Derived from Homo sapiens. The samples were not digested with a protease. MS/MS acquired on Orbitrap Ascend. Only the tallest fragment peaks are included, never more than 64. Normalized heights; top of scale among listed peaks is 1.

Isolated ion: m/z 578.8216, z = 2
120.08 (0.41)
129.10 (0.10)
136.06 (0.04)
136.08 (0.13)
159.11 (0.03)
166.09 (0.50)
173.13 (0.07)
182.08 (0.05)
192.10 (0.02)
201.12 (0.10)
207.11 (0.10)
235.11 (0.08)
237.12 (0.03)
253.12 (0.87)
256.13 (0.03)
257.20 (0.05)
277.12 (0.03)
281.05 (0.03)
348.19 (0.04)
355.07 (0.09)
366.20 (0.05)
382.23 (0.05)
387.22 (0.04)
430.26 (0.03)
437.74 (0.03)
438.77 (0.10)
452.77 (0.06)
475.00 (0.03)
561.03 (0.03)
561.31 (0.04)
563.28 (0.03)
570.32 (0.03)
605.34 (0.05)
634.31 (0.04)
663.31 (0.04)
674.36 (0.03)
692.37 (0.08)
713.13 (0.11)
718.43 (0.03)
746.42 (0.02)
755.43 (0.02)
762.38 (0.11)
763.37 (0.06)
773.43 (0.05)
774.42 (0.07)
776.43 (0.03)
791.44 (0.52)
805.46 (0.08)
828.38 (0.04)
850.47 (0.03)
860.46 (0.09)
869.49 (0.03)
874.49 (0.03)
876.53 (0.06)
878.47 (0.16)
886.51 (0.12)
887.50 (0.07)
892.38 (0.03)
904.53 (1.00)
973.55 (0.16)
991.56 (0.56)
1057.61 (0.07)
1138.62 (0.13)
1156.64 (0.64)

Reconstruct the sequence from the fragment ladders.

Neutral precursor mass: 1155.629 Da, from m/z 578.8216 at charge 2+.

Reading from the C-terminal end, the y series starts at water plus a proton (19.018):
y1 166.09: +147.07 = F
y2 253.12: +87.03 = S
y3 366.20: +113.08 = L/I
Between the last y ion and the whole peptide (MH+): 790.44 = an unread stretch

b ladder (N-terminus first), start = proton (1.007):
b2 257.20: +256.19 = tentatively K + K
b? 605.34: +348.14 = an unread stretch
b? 692.37: +87.03 = S
b? 791.44: +99.07 = V
b? 904.53: +113.09 = L/I
b? 991.56: +87.03 = S
Subtracting water and the last b ion from MH+: 147.07 = F

That gives [gap 256.19][gap 348.14]SVLSF; these steps do not settle the rest. Each L may be isoleucine.

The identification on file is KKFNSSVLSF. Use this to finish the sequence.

Gap 256.19 -> KK (256.190)
Gap 348.14 -> FNS (348.143)
The whole peptide comes to 1155.629 Da, against 1155.629 measured.

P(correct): 99%
Peak labels: 120.08 = imm F, 166.09 = y1, 173.13 = int LS-CO, 201.12 = int LS, 235.11 = y2-H2O, 253.12 = y2, 257.20 = b2, 348.19 = y3-H2O, 366.20 = y3, 387.22 = b7-H2O^2, 452.77 = b8^2, 605.34 = b5, 674.36 = b6-H2O, 692.37 = b6, 773.43 = b7-H2O, 774.42 = b7-NH3, 791.44 = b7, 876.53 = a8, 886.51 = b8-H2O, 887.50 = b8-NH3, 904.53 = b8, 973.55 = b9-H2O, 991.56 = b9, 1156.64 = p